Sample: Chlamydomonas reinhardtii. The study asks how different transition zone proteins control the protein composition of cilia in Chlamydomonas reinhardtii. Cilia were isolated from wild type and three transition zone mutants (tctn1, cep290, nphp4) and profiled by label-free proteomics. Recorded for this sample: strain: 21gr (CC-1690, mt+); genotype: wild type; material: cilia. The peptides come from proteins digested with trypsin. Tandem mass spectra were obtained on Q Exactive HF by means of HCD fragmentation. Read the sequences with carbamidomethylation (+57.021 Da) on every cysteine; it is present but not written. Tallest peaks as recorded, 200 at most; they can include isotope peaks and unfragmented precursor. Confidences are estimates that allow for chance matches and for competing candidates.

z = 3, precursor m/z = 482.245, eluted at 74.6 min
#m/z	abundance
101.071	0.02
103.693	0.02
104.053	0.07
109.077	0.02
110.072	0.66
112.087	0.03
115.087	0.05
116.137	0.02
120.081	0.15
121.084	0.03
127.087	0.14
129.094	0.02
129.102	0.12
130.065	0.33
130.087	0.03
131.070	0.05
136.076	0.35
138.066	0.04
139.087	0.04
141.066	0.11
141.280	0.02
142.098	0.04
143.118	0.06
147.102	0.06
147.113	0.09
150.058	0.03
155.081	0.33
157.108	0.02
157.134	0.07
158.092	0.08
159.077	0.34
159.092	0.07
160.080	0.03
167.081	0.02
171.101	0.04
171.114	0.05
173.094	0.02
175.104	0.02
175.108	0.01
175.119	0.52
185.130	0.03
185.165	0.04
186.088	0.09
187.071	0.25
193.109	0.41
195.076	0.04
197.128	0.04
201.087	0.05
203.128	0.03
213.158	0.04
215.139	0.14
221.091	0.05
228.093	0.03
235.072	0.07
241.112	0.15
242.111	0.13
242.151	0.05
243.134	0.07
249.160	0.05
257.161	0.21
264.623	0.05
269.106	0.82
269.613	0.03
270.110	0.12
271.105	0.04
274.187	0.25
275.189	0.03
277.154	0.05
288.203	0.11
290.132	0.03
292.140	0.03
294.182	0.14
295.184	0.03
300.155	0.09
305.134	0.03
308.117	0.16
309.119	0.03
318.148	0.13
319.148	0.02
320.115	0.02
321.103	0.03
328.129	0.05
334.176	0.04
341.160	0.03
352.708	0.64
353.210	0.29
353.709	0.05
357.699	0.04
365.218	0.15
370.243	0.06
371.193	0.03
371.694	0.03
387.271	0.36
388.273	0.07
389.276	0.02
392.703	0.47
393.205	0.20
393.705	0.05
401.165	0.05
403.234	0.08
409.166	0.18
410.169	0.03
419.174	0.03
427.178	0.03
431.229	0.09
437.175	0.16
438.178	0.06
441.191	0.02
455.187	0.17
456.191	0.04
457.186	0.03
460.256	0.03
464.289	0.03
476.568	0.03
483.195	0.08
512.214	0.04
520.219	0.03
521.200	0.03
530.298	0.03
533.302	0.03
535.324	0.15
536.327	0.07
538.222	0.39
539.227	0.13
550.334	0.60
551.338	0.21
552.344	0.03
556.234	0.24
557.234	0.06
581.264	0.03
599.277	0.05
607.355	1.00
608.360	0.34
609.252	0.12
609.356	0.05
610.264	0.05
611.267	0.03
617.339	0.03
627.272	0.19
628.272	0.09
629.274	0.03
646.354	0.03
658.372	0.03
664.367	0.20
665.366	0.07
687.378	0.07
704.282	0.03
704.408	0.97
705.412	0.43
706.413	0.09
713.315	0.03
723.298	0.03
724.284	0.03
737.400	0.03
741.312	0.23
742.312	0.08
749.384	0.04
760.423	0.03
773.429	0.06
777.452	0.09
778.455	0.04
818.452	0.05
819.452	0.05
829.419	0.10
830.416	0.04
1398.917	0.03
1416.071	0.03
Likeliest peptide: HMWTANPGYIVR, 0.99
Share of listed intensity explained: 62%; Cleavages seen: 10 of 11; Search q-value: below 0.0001; Source protein: Uncharacterized protein (CHLRE_12g498200v5, A8JGK2); Location: 84-95; Stretches of unproven order: H1-M2
Annotated peaks: 104.053 is imm M, 110.072 is imm H, 112.087 is imm R-NH3, 127.087 is int PG-CO, 136.076 is imm Y, 155.081 is int PG, 157.108 is y1-H2O, 158.092 is y1-NH3, 159.092 is imm W, 173.094 is int TA, 175.119 is y1, 185.165 is int IV-CO, 186.088 is int AN, 213.158 is int IV, 221.091 is int GY, 241.112 is a2, 249.160 is int YI-CO, 257.161 is y2-NH3, 269.106 is b2, 269.613 is b4-H2O^2, 270.110 is b2 isotope, 274.187 is y2, 275.189 is y2 isotope, 277.154 is int YI, 305.134 is b5-H2O^2, 334.176 is int GYI, 352.708 is y6^2, 353.210 is y6^2 isotope, 353.709 is y6^2 2nd isotope, 370.243 is y3-NH3, 387.271 is y3, 388.273 is y3 isotope, 389.276 is y3 2nd isotope, 401.165 is int MWT-H2O, 419.174 is int MWT, 431.229 is int PGYI, 437.175 is b3-H2O, 438.178 is b3-H2O isotope, 455.187 is b3, 456.191 is b3 isotope, 476.568 is prec-NH3^3, 530.298 is int PGYIV, 533.302 is y4-NH3, 538.222 is b4-H2O, 539.227 is b4-H2O isotope, 550.334 is y4, 551.338 is y4 isotope, 552.344 is y4 2nd isotope, 556.234 is b4, 557.234 is b4 isotope, 599.277 is a5, 607.355 is y5, 608.360 is y5 isotope, 627.272 is b5, 628.272 is b5 isotope, 629.274 is b5 2nd isotope, 687.378 is y6-NH3, 704.408 is y6, 705.412 is y6 isotope, 706.413 is y6 2nd isotope, 713.315 is a6, 723.298 is b6-H2O, 724.284 is b6-NH3, 741.312 is b6, 742.312 is b6 isotope, 818.452 is y7